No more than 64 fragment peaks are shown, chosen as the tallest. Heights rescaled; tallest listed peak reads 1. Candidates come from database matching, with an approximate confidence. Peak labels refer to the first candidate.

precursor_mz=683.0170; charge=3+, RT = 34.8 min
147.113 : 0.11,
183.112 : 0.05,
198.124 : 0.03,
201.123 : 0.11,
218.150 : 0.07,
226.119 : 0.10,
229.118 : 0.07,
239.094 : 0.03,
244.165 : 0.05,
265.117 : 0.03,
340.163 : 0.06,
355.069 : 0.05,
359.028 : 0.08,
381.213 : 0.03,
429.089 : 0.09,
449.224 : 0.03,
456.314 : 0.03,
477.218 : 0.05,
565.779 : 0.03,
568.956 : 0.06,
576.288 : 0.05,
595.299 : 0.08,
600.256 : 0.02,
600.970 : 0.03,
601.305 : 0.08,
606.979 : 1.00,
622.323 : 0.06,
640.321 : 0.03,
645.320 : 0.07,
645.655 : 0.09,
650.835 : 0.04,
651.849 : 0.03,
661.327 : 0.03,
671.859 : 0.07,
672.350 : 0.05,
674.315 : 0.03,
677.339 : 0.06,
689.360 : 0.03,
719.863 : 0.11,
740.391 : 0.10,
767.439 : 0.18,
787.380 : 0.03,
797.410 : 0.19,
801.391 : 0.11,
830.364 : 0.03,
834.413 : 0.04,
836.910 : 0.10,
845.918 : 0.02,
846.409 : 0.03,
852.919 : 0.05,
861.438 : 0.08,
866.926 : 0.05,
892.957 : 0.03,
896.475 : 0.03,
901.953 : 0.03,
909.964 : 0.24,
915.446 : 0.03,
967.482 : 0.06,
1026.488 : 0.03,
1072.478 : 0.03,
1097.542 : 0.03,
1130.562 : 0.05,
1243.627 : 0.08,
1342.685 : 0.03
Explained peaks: 147.11 y1 +K | 218.15 y2 +A | 381.21 y3 +Y | 1130.56 y10 | 565.78 y10^2 | 622.32 y11^2 +L | 671.86 y12^2 +V | 740.39 y13^2 +H | 797.41 y14^2 +N | 861.44 y15^2 +Q | 909.96 y16^2 +P | 606.98 y16^3 | 645.32 y17^3 +D | 229.12 b2 +LD | 915.45 b16^2 | 852.92 y15-17^2 | 787.38 b7-17 | 201.12 a2 | 677.34 precursor-17^3 | 340.16 internal-PQN | 477.22 internal-PQNH | 576.29 internal-PQNHV | 645.66 y17^3 isotope
Candidate peptides: {"LDPQNHVLYSNRSAAYAK": "very strong"}
Chemical formula: C90H139N27O28
Monoisotopic mass: 2046.0283 Da
Share of listed intensity explained: 56%
Backbone bonds with an ion: 11 of 17
Source protein: Stress-induced-phosphoprotein 1 (Stip1, Q60864)
Residues: 33-50
Organism: Mus musculus
Measured neutral mass: 2046.029 Da
Stretches of unproven order: Y9-A15

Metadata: Organism(s): Mus musculus. Recorded for this sample: strain: NRAS-mutated mouse melanoma cells; material: cultured melanoma cells; medium: HAM F-12 with 10% fetal bovine serum; extract: anti-ARAF immunoprecipitation, on-bead tryptic digest. Protein cleavage by trypsin. Instrument: Q Exactive HF-X; fragmentation: HCD.